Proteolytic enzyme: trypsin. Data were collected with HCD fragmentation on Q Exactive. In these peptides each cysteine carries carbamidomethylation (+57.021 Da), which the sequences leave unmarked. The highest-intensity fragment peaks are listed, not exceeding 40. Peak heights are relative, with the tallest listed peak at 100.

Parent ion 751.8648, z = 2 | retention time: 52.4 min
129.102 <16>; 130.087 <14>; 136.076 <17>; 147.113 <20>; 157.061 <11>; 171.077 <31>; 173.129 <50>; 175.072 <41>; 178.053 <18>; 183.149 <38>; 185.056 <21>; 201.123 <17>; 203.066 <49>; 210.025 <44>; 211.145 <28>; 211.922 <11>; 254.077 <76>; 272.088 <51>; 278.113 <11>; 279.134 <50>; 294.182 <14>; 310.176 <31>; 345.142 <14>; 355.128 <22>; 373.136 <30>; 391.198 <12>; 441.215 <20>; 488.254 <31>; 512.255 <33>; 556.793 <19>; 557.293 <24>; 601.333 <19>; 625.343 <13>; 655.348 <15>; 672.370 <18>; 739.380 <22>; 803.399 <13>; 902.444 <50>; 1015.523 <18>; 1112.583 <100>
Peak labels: y1-18 (129.10); y1-17 (130.09); Imm-Y (136.08); y1 (147.11); a2 (175.07); int(PL-28) (183.15); b2-18 (185.06); b2 (203.07); int(PL) (211.15); b3-18 (272.09); int(YN) (278.11); y2 (310.18); b4-18 (373.14); int(LYN) (391.20); y3 (441.22); int(PLYN) (488.25); y4 (512.26); y9^2 (556.79); y9^2 isotope (557.29); int(PLYNI) (601.33); y5 (625.34); int(PLYNIA) (672.37); y6 (739.38); y7 (902.44); y8 (1015.52); y9 (1112.58)
Candidates, best first:
- DSSTPLYNIAMYK: 99%
Modifications: none
Formula: C67H103N15O22S
Calculated monoisotopic mass: 1501.7123 Da
Precursor neutral mass: 1501.715 Da
Residues whose order the peaks leave open: D1-S2, S3-T4